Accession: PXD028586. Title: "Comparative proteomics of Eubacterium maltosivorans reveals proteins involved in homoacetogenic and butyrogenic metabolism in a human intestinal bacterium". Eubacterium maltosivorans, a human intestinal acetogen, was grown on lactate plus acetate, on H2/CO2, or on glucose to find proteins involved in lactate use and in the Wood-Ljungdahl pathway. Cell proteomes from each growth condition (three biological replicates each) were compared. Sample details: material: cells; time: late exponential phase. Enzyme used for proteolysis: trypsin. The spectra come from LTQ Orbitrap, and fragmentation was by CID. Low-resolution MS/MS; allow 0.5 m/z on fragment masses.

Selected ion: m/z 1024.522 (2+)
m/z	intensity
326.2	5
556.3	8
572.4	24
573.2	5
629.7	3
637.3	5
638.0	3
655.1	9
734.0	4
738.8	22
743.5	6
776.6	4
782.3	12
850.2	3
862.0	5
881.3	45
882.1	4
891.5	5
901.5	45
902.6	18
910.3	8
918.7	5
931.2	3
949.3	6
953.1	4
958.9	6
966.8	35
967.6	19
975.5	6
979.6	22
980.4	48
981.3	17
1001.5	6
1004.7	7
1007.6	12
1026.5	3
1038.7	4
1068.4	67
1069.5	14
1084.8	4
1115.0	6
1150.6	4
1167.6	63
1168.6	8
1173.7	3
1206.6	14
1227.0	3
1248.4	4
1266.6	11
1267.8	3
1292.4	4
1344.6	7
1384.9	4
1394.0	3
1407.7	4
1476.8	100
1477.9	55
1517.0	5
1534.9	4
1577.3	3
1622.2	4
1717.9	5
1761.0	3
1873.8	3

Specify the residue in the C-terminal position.
Arginine, i.e. R.

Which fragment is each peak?
326.2 is b3-H2O, 572.4 is b5, 573.2 is b5 isotope, 738.8 is y13++, 743.5 is y6, 782.3 is b7, 881.3 is b8, 882.1 is b8 isotope, 901.5 is y16++, 958.9 is y17++, 980.4 is b9, 981.3 is b9 isotope, 1068.4 is y9, 1069.5 is y9 isotope, 1150.6 is y10-NH3, 1167.6 is y10, 1168.6 is y10 isotope, 1206.6 is b11, 1266.6 is y11, 1267.8 is y11 isotope, 1476.8 is y13, 1477.9 is y13 isotope, 1761.0 is b16, 1873.8 is b17

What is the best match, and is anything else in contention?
{"MDPEVPLVVPEVNPEDLR": "high, 99%"}

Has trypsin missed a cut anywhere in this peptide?
None present.

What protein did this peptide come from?
Aspartate-semialdehyde dehydrogenase (asd, A0A4P9CCV5), residues 102 to 119.

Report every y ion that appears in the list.
y6, y9, y10, y11, y13, y16 and y17.